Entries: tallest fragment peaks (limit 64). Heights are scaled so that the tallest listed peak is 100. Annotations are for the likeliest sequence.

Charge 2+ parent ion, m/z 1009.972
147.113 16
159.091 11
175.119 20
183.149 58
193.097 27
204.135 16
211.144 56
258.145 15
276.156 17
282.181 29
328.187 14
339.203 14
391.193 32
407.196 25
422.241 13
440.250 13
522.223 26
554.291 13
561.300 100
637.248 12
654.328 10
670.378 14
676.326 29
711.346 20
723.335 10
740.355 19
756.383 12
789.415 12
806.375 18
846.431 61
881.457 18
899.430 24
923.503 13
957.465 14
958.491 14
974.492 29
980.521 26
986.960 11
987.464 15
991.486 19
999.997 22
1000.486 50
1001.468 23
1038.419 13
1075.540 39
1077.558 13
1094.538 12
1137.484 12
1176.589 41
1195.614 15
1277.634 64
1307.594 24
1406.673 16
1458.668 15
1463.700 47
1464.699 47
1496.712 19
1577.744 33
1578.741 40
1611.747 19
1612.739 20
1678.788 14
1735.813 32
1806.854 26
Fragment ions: y5 at 561.300 | y12 at 1277.634 | y8 at 846.431 | a2 at 183.149 | b2 at 211.144 | parent-H2O++ at 1000.486 | y14 M+1 at 1464.699 | y14 at 1463.700 | y11 at 1176.589 | y10 at 1075.540 | y3 at 391.193 | b3 at 282.181 | y9 at 974.492 | y6 at 676.326 | y1 at 175.119 | y13 at 1406.673 | internal GLS at 258.145 | y9-NH3 at 957.465 | b4 at 339.203 | b5-H2O at 422.241 | b5 at 440.250 | y7 at 789.415 | b8-H2O at 723.335
Proposed peptide: PLAGTDGETTTQGLDGLSER with an M+1 precursor (fairly high, 90%)
Mods: none
Formula: C82H136N24O35
Calculated monoisotopic mass: 2016.9600 Da
Explained intensity: 52%
Source protein: Fructose-bisphosphate aldolase C (ALDOC, P09972)
Protein positions: 115-134
Organism: Homo sapiens
Precursor neutral mass: 2017.929 Da (M+1 peak)
Stretches of unproven order: P1-L2, G16-L17, S18-E19

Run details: The sample was prepared from Homo sapiens. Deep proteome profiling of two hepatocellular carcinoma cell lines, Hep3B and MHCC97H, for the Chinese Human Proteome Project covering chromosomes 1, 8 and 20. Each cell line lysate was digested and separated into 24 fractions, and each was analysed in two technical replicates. Experimental condition: run type: fraction series; strain: MHCC97H; material: cells; health: hepatocellular carcinoma; method: Q Exactive, data-dependent LC-MS/MS; fraction: fraction 3. Fragmentation technique: HCD.